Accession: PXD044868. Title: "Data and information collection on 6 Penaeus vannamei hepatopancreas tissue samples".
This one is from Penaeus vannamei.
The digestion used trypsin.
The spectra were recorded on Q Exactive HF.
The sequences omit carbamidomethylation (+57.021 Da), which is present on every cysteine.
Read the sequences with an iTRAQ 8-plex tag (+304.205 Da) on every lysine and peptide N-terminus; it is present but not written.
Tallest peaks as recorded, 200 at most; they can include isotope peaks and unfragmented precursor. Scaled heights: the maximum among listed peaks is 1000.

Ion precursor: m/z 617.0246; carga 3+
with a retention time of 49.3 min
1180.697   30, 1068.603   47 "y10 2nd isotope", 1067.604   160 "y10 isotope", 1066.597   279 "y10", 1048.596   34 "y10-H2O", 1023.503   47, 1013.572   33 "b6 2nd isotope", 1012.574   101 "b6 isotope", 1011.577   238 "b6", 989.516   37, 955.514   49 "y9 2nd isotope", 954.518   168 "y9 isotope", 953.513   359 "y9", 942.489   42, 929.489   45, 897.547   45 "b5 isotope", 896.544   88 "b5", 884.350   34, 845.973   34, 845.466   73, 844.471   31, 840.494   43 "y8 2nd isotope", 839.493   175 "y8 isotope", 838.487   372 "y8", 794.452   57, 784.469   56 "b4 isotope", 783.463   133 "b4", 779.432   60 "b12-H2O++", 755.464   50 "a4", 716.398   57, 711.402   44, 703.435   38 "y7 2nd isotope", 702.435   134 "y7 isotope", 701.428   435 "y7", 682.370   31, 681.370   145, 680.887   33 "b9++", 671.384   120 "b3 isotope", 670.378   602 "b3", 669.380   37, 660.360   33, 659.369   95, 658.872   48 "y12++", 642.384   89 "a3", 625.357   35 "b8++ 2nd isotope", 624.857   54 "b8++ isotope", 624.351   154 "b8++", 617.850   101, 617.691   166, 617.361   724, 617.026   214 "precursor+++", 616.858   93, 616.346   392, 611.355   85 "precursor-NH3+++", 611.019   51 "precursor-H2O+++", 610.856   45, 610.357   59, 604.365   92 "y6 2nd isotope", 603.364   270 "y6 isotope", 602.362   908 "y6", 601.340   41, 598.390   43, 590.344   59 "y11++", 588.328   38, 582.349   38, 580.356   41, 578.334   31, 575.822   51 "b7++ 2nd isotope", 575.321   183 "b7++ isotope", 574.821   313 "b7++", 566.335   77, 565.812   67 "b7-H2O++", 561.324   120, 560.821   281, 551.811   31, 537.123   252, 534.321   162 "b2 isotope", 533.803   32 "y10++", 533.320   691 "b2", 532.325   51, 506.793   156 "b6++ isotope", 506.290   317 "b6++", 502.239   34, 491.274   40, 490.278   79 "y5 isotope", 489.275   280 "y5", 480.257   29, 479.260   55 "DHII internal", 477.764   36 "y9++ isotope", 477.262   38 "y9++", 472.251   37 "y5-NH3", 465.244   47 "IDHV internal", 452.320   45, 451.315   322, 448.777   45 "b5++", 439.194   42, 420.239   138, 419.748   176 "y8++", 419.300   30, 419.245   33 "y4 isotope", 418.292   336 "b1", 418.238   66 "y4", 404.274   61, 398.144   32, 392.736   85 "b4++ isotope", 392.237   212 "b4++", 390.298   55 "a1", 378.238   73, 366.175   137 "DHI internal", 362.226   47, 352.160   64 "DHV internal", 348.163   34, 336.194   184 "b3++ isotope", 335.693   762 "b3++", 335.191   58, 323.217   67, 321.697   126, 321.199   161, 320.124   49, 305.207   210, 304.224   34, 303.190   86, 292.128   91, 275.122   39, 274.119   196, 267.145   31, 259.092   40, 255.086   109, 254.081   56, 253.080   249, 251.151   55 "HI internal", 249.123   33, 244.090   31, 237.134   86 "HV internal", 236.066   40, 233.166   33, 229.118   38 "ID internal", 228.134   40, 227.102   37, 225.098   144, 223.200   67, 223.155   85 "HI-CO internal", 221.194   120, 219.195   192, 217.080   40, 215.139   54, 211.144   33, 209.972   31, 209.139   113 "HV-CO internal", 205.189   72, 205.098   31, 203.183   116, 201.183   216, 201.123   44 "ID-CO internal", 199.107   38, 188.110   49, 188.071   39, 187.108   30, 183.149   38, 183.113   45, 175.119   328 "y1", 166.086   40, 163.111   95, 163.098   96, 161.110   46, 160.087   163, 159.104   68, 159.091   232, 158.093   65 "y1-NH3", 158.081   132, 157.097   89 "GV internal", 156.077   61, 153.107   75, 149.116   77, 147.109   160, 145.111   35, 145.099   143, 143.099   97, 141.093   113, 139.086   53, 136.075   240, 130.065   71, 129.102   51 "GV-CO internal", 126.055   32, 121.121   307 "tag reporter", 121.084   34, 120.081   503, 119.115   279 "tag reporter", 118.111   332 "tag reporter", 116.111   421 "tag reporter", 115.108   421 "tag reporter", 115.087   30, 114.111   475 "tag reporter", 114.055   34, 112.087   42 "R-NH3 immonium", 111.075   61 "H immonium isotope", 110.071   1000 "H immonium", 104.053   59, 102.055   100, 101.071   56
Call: IDHIIDHVIASGVR
Confidence: 0.99
Competing matches: nothing close
Calculated monoisotopic mass: 1848.0524 Da | Precursor mass error: -0.3 ppm | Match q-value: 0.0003 | From protein: VWFA domain-containing protein (C7M84_023861, A0A423U2M5) | Taxon: Penaeus vannamei | Measured neutral mass: 1848.052 Da | Stretches of unproven order: S11-V13